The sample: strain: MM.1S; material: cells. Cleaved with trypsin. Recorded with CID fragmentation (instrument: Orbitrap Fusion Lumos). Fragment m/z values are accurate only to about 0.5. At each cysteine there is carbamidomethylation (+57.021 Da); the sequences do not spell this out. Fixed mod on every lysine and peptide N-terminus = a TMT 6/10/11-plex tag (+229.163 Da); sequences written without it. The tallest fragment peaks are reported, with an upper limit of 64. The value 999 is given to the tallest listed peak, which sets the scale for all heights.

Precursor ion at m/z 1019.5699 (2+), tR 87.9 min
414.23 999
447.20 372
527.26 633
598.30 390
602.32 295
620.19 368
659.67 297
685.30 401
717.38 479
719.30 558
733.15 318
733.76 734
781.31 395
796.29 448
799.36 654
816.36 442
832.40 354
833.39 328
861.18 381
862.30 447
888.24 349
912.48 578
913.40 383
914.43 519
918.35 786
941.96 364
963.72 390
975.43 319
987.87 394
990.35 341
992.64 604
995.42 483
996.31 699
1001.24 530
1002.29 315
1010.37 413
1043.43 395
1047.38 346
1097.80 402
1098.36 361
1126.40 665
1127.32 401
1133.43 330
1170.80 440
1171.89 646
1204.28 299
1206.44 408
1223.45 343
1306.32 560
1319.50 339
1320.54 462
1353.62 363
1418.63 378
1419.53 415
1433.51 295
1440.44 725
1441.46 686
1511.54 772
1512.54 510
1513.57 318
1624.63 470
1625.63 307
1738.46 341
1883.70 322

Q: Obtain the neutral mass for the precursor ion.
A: Multiplying (m/z − 1.00728) by 2 gives a neutral mass of 2037.125 Da.

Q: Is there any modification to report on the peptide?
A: No modifications to list.

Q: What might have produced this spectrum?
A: AIIASNIMYIVGQYPR
Confidence: very high, 99%

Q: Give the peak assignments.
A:
414.23: b2
527.26: b3
598.30: b4
602.32: y5-H2O
620.19: y5
685.30: b5
719.30: y6
799.36: b6
832.40: y7
912.48: b7
913.40: b7 M+1
995.42: y8
1010.37: precursor-H2O++
1043.43: b8
1126.40: y9
1127.32: y9 M+1
1353.62: y11
1418.63: b11
1419.53: b11 M+1
1511.54: y13
1512.54: y13 M+1
1624.63: y14
1625.63: y14 M+1

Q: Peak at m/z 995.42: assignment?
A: Identity of m/z 995.42: y8 - the last 8 residues (YIVGQYPR), charge 1+.

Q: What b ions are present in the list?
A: b2, b3, b4, b5, b6, b7, b8 and b11.